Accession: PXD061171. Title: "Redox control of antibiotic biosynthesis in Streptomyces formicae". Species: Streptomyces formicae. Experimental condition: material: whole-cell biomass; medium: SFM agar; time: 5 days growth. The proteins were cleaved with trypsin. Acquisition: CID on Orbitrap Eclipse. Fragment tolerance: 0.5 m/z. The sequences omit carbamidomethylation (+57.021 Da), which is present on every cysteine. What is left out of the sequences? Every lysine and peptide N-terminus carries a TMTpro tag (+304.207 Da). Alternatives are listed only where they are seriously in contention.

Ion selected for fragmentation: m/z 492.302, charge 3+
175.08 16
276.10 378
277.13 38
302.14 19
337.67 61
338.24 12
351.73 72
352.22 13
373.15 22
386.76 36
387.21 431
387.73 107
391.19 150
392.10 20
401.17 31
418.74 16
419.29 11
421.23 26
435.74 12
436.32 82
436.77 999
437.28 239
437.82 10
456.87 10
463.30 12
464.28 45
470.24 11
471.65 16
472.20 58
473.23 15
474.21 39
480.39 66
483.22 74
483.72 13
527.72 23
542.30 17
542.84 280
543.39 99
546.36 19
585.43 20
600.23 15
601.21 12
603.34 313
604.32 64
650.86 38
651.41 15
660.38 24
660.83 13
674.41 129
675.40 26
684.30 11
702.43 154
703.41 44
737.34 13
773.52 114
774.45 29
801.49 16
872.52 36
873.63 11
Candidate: GAIGAVVLVDTR [0.95]
PTMs: only the fixed ones
Formula: C59[13C]7H116N16[15N]2O19
Explained intensity: 71%
Identified fragments:
436.77	y8++ or b7++
387.21	b6++
276.10	y2
603.34	y5 or b4
542.84	b9++
702.43	y6
391.19	y3
674.41	b5
773.52	b6
351.73	y6++
472.20	y4-H2O
703.41	y6 13C
650.86	b11++
401.17	y7++
774.45	b6 13C
675.40	b5 13C
373.15	y3-H2O
392.10	y3 13C
801.49	y7
473.23	y4-H2O 13C